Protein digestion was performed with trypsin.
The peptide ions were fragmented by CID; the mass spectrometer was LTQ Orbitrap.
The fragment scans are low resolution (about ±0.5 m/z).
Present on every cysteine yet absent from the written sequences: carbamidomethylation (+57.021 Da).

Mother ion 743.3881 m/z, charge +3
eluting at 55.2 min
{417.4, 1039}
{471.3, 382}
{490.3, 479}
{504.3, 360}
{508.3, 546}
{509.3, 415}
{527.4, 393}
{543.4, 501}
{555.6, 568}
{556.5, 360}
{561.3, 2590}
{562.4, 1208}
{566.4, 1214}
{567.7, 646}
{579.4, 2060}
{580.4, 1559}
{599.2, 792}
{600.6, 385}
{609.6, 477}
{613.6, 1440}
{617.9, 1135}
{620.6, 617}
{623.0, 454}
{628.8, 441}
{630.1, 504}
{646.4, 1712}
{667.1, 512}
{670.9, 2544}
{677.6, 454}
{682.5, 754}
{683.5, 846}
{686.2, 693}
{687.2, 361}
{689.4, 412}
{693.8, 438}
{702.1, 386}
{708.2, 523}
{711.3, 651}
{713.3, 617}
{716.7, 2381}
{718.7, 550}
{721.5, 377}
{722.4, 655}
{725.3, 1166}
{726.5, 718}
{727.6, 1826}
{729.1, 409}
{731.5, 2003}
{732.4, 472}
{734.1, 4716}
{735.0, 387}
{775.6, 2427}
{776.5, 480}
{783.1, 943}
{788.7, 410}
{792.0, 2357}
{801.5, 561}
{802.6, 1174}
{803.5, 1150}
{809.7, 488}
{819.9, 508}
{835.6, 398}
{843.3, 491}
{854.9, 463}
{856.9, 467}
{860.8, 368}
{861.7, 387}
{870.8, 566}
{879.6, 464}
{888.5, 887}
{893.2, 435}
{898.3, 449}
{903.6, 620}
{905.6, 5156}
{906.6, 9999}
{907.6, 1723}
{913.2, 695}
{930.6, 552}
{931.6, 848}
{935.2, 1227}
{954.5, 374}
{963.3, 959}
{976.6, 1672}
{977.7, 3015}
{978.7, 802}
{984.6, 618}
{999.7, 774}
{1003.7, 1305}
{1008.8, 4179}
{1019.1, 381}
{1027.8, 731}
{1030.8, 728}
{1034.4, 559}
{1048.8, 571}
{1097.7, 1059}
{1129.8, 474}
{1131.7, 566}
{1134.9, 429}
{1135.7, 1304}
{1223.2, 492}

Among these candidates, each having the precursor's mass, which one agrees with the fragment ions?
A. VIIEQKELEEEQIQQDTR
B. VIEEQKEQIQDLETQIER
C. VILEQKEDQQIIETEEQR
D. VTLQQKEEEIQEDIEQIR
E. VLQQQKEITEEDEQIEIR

Choice B, VIEEQKEQIQDLETQIER. b and y ions matched: 8 for A, 23 for B, 6 for C, 4 for D and 9 for E.

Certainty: 0.99
Ion assignments: 417.4: y3; 646.4: y5; 775.6: y6; 888.5: y7; 1003.7: y8; 1131.7: y9; 566.4: y9²⁺; 1008.8: y16²⁺; 471.3: b4; 984.6: b8; 1097.7: b9; 613.6: b10²⁺; 670.9: b11²⁺; 792.0: b13²⁺; 906.6: b15²⁺; 963.3: b16²⁺; 935.2: y15-H2O²⁺; 783.1: b13-H2O²⁺; 727.6: b6 or b12²⁺; 776.5: y6 13C